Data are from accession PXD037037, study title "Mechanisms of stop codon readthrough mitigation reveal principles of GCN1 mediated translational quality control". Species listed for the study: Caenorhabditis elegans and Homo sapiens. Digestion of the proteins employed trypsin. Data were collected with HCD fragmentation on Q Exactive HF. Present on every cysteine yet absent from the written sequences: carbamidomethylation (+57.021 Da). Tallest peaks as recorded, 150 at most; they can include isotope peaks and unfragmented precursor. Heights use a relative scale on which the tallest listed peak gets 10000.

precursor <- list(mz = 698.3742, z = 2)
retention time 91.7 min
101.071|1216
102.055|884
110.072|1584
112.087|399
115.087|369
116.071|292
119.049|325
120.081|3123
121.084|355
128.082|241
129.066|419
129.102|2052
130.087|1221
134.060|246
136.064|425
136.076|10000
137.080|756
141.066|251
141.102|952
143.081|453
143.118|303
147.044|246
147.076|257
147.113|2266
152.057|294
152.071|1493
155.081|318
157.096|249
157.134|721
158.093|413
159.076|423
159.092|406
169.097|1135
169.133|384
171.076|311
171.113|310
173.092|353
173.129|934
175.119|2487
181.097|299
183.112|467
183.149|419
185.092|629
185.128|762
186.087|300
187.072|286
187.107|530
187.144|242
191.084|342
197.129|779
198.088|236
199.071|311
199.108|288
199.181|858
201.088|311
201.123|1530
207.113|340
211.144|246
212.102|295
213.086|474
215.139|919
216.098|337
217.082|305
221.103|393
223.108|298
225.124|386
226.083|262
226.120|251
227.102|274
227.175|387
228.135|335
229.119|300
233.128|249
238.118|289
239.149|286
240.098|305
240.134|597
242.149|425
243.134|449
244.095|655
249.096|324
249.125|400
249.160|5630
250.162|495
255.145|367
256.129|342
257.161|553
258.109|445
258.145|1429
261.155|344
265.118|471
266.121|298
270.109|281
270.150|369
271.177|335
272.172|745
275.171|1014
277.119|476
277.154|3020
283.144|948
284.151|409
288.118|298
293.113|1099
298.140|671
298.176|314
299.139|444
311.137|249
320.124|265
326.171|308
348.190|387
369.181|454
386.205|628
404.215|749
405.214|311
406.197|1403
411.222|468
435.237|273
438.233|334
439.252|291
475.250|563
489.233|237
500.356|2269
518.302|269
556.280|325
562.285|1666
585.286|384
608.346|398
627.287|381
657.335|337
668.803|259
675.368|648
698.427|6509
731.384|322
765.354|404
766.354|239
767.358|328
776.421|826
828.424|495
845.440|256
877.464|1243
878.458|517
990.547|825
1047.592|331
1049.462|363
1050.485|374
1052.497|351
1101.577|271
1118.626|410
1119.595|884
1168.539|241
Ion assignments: {"147.113": "y1+", "275.171": "y2+", "404.215": "y3+", "475.250": "y4+", "562.285": "y5+", "675.368": "y6+", "776.421": "y7+", "877.464": "y8+", "990.547": "y9+", "1119.595": "y10+", "277.154": "b2+", "406.197": "b3+", "129.102": "y1-H2O+", "130.087": "y1-NH3+", "257.161": "y2-H2O+", "258.145": "y2-NH3+", "386.205": "y3-H2O+", "1101.577": "y10-H2O+", "249.160": "a2+", "270.109": "internal-SAE-H2O", "288.118": "internal-SAE", "101.071": "Imm-Q", "102.055": "Imm-E", "136.076": "Imm-Y", "137.080": "Imm-Y isotope", "250.162": "a2+ isotope", "405.214": "y3+ isotope"}
Likeliest peptide: LYELTTISAEQK
Match confidence: 99%
Elemental formula: C62H102N14O22
Calculated monoisotopic mass: 1394.7293 Da
Mass error: +3.2 ppm
Share of listed intensity explained: 38%
Protein: Ribosomal RNA-processing protein 12-like conserved domain-containing protein (CELE_Y46E12BL.2, Q965N8)
Measured neutral mass: 1394.734 Da